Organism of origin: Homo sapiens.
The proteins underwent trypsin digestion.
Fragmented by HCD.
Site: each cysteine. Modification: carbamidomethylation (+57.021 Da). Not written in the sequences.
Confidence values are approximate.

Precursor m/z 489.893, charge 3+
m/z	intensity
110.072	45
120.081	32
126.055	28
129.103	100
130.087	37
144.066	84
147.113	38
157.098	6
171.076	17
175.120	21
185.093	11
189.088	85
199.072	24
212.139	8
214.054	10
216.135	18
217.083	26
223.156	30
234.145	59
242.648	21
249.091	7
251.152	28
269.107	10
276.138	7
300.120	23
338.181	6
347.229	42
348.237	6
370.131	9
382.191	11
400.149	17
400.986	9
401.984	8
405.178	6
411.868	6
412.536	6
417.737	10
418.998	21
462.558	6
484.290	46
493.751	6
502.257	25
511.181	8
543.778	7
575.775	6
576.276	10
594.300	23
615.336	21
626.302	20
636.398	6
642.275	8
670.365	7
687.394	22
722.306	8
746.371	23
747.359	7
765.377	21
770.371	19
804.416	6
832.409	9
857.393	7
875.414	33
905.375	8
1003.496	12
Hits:
1. DTTM(+15.99)KEMMHISK, 99%
PTMs: oxidation on M4
Chemical formula: C59H102N16O21S3
Explained intensity: 65%
Organism: Homo sapiens
Measured neutral mass: 1466.657 Da
Order not fixed by the main ion series: D1-T2
Labelled peaks: y1 (147.113), y2 (234.145), y3 (347.229), y4 (484.290), y4²⁺ (242.648), y5 (615.336), y6 (746.371), y7 (875.414), y8²⁺ (502.257), y9²⁺ (575.775), y10²⁺ (626.302), b2 (217.083), b6 (722.306), y1-H2O (129.103), y1-NH3 (130.087), y2-H2O (216.135), y8-NH3²⁺ (493.751), y9-CH4SO²⁺ (543.778), y10-CH4SO²⁺ (594.300), b2-H2O (199.072), b3-H2O (300.120), a2 (189.088), internal-HI-CO (223.156), internal-TM(+15.99) (249.091), internal-HI (251.152), internal-MH (269.107), internal-M(+15.99)K (276.138), internal-HIS (338.181), internal-MHI (382.191), internal-MMH (400.149), immonium H (110.072)